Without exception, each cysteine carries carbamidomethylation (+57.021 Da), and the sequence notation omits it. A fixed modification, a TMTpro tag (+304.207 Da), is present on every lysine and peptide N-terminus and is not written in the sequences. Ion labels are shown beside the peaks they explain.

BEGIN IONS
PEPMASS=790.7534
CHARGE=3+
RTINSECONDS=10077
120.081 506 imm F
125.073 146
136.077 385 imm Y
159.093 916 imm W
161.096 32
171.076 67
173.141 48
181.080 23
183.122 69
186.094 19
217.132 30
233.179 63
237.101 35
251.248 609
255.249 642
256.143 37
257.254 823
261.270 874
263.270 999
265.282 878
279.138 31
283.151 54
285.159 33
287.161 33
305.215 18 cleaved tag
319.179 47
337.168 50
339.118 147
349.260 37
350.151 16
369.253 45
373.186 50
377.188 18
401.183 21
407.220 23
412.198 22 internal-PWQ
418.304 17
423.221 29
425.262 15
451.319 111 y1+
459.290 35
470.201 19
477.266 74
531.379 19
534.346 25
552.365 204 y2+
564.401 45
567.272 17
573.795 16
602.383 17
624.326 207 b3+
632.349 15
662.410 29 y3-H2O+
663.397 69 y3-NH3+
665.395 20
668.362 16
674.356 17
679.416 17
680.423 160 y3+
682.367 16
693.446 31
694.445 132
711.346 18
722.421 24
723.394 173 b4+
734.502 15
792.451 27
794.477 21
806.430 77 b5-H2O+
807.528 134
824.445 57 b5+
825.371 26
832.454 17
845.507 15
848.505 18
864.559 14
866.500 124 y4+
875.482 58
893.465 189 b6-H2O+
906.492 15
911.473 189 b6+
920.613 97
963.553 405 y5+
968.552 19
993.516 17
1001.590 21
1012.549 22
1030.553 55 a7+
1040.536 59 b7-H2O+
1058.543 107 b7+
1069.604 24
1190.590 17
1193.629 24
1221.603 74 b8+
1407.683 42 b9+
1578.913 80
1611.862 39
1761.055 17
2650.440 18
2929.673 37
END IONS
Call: GDFVTSFYWPWQTK (secure)
Modifications: only the fixed ones
Formula: C103[13C]14H162N20[15N]4O28
Calculated monoisotopic mass: 2369.2341 Da
Precursor error: +1.8 ppm
Explained intensity: 36%
Bonds covered: 11 of 13
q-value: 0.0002
From protein: Prostaglandin reductase 2 (Ptgr2, A0A9J7G261)
Position in protein: 126-139
Protein's organism: Cricetulus griseus
Measured neutral mass: 2369.238 Da
Residues the ladder does not order: G1-F3

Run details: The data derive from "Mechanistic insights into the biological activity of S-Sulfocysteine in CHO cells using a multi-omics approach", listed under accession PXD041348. The sample is from Cricetulus griseus. Recorded for this sample: run type: fraction series; strain: CHO-K1 GS; material: cells; extract: tryptic peptides, high pH reversed-phase fraction; fraction: fraction 4. The sample was digested using trypsin. These spectra were measured on timsTOF Pro.